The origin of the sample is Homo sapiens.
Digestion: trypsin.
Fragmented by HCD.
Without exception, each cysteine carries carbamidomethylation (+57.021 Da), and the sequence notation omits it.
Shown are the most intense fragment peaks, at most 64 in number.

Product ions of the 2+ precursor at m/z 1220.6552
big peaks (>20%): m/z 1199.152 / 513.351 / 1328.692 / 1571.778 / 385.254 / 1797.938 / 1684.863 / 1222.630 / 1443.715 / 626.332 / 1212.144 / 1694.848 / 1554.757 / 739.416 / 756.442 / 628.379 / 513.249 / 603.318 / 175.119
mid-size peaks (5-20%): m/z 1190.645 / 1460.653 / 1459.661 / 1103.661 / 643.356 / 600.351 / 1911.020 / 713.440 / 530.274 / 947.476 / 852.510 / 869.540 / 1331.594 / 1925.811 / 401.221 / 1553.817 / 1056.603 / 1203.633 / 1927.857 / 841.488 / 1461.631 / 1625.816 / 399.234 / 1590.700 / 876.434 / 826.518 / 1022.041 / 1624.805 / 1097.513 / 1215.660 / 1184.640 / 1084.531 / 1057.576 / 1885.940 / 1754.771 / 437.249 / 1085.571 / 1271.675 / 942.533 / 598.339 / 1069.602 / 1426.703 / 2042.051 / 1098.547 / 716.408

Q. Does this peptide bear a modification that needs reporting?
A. Yes, this peptide carries carbamylation on the N-terminus.

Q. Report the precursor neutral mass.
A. 2439.296 Da [(m/z − 1.00728) × 2].

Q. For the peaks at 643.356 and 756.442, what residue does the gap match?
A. Observed difference: 113.086. Matching residue: leucine or isoleucine (L/I). Residue mass: 113.084.

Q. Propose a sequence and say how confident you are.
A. {"(+43.01)-AGVKMILIQDGSQNTNVDKPLR": "99%"}

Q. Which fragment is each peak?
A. y1 = 175.119; y3 = 385.254; b4 = 399.234; b5-NH3 = 513.249; y4 = 513.351; b5 = 530.274; b6-NH3 = 626.332; y5 = 628.379; b6 = 643.356; b7-NH3 = 739.416; b7 = 756.442; y7 = 841.488; b8-NH3 = 852.510; b8 = 869.540; y8 = 942.533; y19++ = 1085.571; y10 = 1184.640; precursor-NH3++ = 1212.144; y11 = 1271.675; y12 = 1328.692; y13-NH3 = 1426.703; y13 = 1443.715; y14-NH3 = 1554.757; y14 = 1571.778; y15 = 1684.863; y16 = 1797.938; y17 = 1911.020; y18 = 2042.051
Probable co-eluting peptide: VVMALGDYMGASCHACIGGTNVR, 2+, precursor 1220.06. Ions: b4 = 401.221; y6 = 603.318; y7 = 716.408; y8 = 876.434; y9 = 947.476; y10 = 1084.531; y12 = 1331.594; y15 = 1590.700; y18 = 1925.811